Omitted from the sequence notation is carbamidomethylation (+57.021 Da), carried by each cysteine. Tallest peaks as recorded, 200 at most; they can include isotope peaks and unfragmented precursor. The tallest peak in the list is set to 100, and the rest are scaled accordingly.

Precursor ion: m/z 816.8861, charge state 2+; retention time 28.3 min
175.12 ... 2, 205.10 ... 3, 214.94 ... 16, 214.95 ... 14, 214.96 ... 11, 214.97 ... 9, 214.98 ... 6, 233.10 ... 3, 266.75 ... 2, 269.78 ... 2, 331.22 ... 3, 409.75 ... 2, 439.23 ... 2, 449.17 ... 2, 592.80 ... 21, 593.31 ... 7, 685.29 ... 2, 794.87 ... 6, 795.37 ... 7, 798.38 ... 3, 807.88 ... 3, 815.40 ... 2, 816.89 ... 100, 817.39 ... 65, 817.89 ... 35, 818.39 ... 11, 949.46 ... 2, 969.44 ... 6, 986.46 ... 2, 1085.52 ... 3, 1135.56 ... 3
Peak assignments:
  175.12 y1
  331.22 y2
  986.46 y8
  1085.52 y9
  592.80 y10^2+
  233.10 b2
  449.17 b4
  798.38 y6-NH3
  969.44 y8-NH3
  205.10 a2
  807.88 p-H2O^2+
  816.89 p^2+
  593.31 y10^2+ iso1
  817.39 p^2+ iso1
  817.89 p^2+ iso2
  818.39 p^2+ iso3
Possible sequences:
1. TMTDVVGNPEEERR [90%]
Molecular formula: C65H109N21O26S
Mass error: +0.2 ppm
Intensity explained: 76%
Backbone bonds with an ion: 6 of 13
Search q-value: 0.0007
Measured neutral mass: 1631.758 Da
Order not fixed by the main ion series: T1-M2, T3-D4, G7-E12

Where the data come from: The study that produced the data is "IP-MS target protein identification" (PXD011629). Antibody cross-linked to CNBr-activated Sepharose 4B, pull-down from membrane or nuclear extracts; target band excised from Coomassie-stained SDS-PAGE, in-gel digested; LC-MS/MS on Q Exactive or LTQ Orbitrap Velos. Experimental condition: material: SDS-PAGE gel band of immunoprecipitate; treatment: immunoprecipitation with monoclonal antibody; extract: antibody pull-down, in-gel digest. Protease: trypsin. Method used for fragmentation: HCD.